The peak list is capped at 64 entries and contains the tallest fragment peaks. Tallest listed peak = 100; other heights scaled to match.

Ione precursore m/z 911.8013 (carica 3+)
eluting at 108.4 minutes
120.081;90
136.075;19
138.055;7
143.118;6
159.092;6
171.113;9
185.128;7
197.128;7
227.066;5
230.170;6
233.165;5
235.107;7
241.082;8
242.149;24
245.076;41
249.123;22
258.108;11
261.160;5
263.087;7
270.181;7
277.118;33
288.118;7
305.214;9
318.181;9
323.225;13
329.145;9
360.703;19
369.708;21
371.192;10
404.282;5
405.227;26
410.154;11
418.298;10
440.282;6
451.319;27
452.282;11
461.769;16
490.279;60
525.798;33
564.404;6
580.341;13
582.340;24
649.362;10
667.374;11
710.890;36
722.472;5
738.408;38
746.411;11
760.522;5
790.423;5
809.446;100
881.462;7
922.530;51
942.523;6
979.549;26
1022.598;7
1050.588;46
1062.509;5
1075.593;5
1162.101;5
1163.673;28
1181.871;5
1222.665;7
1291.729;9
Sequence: [+304.2071]-FQSAAIGALQEASEAYLVGLFED
Match confidence: very high, 99%
Precursor error: -1.8 ppm
Cleavages seen: 12 of 22
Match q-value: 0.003
Protein's organism: Homo sapiens
Termini: one end was not made by the enzyme
Explained peaks:
120.081;90 "F immonium"
136.075;19 "Y immonium"
138.055;7 "?"
143.118;6 "internal-IG-CO"
159.092;6 "?"
171.113;9 "internal-IG"
185.128;7 "internal-AI"
197.128;7 "?"
227.066;5 "?"
230.170;6 "?"
233.165;5 "internal-LF-CO"
235.107;7 "internal-AY"
241.082;8 "?"
242.149;24 "internal-LQ"
245.076;41 "y2-H2O+"
249.123;22 "internal-FE-CO"
258.108;11 "internal-QE"
261.160;5 "internal-LF"
263.087;7 "y2+"
270.181;7 "internal-LVG"
277.118;33 "internal-FE"
288.118;7 "internal-EAS"
305.214;9 "tag ion"
318.181;9 "internal-GLF"
323.225;13 "?"
329.145;9 "internal-QEA"
360.703;19 "?"
369.708;21 "?"
371.192;10 "internal-LQE"
404.282;5 "?"
405.227;26 "?"
410.154;11 "y3+"
418.298;10 "?"
440.282;6 "?"
451.319;27 "?"
452.282;11 "b1+"
461.769;16 "?"
490.279;60 "?"
525.798;33 "?"
564.404;6 "?"
580.341;13 "b2+"
582.340;24 "?"
649.362;10 "b3-H2O+"
667.374;11 "b3+"
710.890;36 "?"
722.472;5 "?"
738.408;38 "b4+"
746.411;11 "?"
760.522;5 "?"
790.423;5 "?"
809.446;100 "b5+"
881.462;7 "?"
922.530;51 "b6+"
942.523;6 "?"
979.549;26 "b7+"
1022.598;7 "a8+"
1050.588;46 "b8+"
1062.509;5 "?"
1075.593;5 "?"
1162.101;5 "?"
1163.673;28 "b9+"
1181.871;5 "?"
1222.665;7 "?"
1291.729;9 "b10+"

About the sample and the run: The biological source of the sample is Homo sapiens. The sample was digested using trypsin. How were the spectra acquired? On Orbitrap Exploris 480, using HCD.